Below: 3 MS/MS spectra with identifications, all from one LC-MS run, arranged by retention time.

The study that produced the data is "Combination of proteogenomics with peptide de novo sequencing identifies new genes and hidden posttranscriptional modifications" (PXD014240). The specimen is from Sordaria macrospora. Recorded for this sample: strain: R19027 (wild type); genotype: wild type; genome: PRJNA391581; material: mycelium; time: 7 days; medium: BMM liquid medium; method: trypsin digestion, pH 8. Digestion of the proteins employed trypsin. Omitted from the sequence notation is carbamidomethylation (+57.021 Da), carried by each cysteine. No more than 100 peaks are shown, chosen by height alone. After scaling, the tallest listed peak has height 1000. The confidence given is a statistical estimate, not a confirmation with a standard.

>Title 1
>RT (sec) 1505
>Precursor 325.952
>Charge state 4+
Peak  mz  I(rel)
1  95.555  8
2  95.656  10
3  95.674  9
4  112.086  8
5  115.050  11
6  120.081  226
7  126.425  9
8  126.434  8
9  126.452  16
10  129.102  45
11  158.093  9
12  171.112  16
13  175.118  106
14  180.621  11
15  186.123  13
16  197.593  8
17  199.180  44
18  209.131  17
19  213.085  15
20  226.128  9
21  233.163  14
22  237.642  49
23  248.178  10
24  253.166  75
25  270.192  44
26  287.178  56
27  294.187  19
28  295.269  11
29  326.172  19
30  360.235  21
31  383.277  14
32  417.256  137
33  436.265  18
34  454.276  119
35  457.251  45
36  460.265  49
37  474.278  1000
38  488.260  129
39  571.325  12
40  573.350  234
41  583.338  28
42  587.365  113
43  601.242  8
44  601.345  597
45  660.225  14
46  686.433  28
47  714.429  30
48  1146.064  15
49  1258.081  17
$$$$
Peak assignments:
y1: 175.118
y3: 360.235
y3^2: 180.621
y4: 417.256
y4^2: 209.131
y5: 474.278
y5^2: 237.642
y6: 587.365
y6^2: 294.187
b3: 383.277
b6: 714.429
y1-NH3: 158.093
y5-NH3: 457.251
a2: 199.180
a6: 686.433
int GG: 115.050
int LG: 171.112
int GK: 186.123
int LR: 270.192
int LRPS: 454.276
int RPSF: 488.260
Imm-R-NH3: 112.086
Imm-F: 120.081
Putative peptide: LLRPSFLGGGKR
Match confidence: very high, 98%

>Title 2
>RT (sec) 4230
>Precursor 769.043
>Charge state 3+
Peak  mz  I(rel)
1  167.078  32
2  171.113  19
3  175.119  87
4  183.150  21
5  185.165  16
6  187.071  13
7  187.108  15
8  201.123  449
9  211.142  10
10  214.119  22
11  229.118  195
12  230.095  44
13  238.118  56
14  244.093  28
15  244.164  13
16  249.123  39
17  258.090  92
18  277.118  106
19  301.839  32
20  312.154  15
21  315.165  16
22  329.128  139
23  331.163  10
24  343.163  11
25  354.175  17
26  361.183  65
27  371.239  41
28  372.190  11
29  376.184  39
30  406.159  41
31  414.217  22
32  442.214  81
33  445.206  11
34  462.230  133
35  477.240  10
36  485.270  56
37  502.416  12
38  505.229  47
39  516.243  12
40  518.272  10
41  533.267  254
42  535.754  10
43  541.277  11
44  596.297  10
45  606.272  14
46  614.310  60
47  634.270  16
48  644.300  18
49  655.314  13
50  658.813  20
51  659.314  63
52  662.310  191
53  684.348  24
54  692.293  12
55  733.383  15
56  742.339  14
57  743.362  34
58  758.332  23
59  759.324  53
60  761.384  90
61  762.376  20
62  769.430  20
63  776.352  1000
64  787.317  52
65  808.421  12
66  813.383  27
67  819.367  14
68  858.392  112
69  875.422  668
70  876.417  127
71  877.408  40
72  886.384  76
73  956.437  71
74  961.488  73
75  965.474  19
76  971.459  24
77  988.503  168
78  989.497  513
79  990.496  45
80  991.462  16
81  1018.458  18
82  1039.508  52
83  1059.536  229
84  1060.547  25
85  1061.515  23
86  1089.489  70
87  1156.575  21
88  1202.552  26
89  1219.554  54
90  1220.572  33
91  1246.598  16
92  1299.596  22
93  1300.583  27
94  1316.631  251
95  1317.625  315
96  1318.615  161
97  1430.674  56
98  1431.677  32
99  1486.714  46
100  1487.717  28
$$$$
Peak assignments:
y1: 175.119
y3: 361.183
y4: 462.230
y5: 533.267
y6: 662.310
y7: 776.352
y8: 875.422
y9: 988.503
y10: 1059.536
y11: 1219.554
y12: 1316.631
y12^2: 658.813
y14: 1486.714
y18^2: 965.474
b2: 229.118
b3: 376.184
b4: 505.229
b5: 634.270
b9: 989.497
b11: 1246.598
b12: 1317.625
b12^2: 659.314
b13: 1430.674
y4-NH3: 445.206
y5-NH3: 516.243
y6-H2O: 644.300
y7-H2O: 758.332
y7-NH3: 759.324
y9-NH3: 971.459
y11-NH3: 1202.552
b8-H2O: 858.392
b12-H2O: 1299.596
b12-NH3: 1300.583
a2: 201.123
a5: 606.272
int GL: 171.113
int LP-CO: 183.150
int EG: 187.071
int LP: 211.142
int VN: 214.119
int PC-CO: 230.095
int NE: 244.093
int FE-CO: 249.123
int PC: 258.090
int FE: 277.118
int EGK: 315.165
int PCA: 329.128
int VNE: 343.163
int EGKG: 372.190
int FEE: 406.159
int LPCA: 442.214
int PCALV: 541.277
y8 isotope: 876.417
b9 isotope: 990.496
y10 isotope: 1060.547
b13 isotope: 1431.677
y14 isotope: 1487.717
Putative peptide: DIFEEGKGLPCALVNEATGER
Match confidence: very high, 99%

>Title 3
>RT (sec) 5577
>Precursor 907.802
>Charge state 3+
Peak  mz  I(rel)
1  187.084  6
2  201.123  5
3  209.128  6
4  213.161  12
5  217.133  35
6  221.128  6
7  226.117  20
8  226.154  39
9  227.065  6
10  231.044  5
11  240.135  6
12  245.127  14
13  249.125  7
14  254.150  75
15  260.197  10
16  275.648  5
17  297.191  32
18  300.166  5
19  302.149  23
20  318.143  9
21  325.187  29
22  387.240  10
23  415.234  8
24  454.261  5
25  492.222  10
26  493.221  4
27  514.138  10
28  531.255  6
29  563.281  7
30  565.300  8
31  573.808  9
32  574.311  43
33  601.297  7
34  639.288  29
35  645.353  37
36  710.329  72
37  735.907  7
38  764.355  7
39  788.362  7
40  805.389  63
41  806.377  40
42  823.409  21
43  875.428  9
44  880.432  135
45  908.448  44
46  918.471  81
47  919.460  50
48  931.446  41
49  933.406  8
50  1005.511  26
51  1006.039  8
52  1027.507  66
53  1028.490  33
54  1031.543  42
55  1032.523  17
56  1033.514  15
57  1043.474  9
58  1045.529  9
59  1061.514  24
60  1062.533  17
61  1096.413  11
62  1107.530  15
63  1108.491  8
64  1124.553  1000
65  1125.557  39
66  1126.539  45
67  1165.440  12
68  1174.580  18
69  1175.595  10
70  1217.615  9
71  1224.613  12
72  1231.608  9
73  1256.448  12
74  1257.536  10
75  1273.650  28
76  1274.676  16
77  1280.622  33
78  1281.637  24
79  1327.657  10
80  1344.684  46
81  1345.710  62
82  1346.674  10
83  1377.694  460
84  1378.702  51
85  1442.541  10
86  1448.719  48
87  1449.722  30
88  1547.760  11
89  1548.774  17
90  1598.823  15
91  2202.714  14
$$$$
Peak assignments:
y4: 492.222
y5: 639.288
y6: 710.329
y7: 823.409
y8: 880.432
y9: 1027.507
y10: 1124.553
y12: 1280.622
y13: 1377.694
y14: 1448.719
b8: 875.428
b9: 1061.514
b9^2: 531.255
b10: 1174.580
b11: 1273.650
b12: 1344.684
y7-H2O: 805.389
y7-NH3: 806.377
y10-NH3: 1107.530
y23-H2O^2: 1231.608
b12-NH3: 1327.657
a9: 1033.514
int LV: 213.161
int PF-CO: 217.133
int APG: 226.117
int PF: 245.127
int PGV: 254.150
int KNG: 300.166
int PFG: 302.149
int VAPG: 325.187
int PFGL: 415.234
y4 isotope: 493.221
y10 isotope: 1125.557
y13 isotope: 1378.702
y14 isotope: 1449.722
Putative peptide: LKNGYGNQWLVAPGVPFGLAFMGER
Match confidence: high, 90%